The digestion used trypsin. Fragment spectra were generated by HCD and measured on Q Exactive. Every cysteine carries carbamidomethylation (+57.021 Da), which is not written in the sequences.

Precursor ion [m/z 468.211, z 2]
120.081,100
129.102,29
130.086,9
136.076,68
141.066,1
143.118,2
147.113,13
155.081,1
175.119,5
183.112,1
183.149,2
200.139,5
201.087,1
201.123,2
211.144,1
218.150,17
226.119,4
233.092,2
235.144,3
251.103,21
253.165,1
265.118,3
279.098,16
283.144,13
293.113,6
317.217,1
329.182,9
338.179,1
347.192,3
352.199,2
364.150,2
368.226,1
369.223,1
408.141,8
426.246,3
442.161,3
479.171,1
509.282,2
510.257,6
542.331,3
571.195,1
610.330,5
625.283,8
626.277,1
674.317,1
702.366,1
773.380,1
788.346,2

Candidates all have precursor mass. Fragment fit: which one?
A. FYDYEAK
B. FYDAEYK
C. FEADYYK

Candidate A: FYDYEAK. b and y ions with a match: 6 for A, 4 for B and 2 for C.

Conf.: confident
Marked peaks:
- 120.081: Imm-F
- 129.102: y1-H2O
- 130.086: y1-NH3
- 136.076: Imm-Y
- 147.113: y1
- 200.139: y2-H2O
- 201.087: internal-EA
- 201.123: y2-NH3
- 218.150: y2
- 251.103: internal-YD-CO
- 265.118: internal-YE-CO
- 279.098: internal-YD
- 283.144: a2
- 293.113: internal-YE
- 329.182: y3-H2O
- 347.192: y3
- 364.150: internal-YEA
- 408.141: internal-DYE
- 442.161: internal-YDY
- 510.257: y4
- 625.283: y5
- 788.346: y6